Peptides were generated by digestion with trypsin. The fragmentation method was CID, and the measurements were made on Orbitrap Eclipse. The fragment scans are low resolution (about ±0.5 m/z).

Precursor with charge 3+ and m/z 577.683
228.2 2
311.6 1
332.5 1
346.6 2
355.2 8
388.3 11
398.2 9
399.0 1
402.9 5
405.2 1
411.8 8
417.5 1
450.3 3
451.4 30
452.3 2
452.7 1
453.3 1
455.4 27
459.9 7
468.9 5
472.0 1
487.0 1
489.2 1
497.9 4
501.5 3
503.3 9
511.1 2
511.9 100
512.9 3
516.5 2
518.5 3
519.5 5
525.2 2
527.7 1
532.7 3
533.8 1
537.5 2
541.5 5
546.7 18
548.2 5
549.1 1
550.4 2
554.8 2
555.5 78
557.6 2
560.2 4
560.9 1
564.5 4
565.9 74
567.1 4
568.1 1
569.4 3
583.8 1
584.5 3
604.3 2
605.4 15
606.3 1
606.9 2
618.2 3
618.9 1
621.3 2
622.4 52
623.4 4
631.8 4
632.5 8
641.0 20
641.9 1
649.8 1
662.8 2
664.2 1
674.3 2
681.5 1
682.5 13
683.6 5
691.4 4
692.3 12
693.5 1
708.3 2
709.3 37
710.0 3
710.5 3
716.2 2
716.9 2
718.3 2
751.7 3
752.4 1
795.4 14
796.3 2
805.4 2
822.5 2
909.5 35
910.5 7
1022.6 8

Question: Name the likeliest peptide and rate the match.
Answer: {"[TMTpro]-LTYLNLSGNK[TMTpro]": "99%"}

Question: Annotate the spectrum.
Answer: 451.4: y(1) | 622.4: y(3) | 709.3: y(4) | 411.8: y(5)^2+ | 468.9: y(6)^2+ | 519.5: b(2) | 682.5: b(3) | 795.4: b(4) | 398.2: b(4)^2+ | 909.5: b(5) | 455.4: b(5)^2+ | 1022.6: b(6) | 511.9: b(6)^2+ | 555.5: b(7)^2+ | 641.0: b(9)^2+ | 605.4: y(3)-17 | 691.4: y(4)-18 | 692.3: y(4)-17 | 546.7: b(7)-18^2+ or b(7)-17^2+ | 452.3: y(1) M+1 | 606.3: y(3)-17 M+1 | 623.4: y(3) M+1 | 683.6: b(3) M+1 | 693.5: y(4)-17 M+1 | 796.3: b(4) M+1 | 910.5: b(5) M+1

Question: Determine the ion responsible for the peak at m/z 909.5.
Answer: The peak at m/z 909.5 is the ion b(5), which here means the first 5 residues (LTYLN), charge 1+.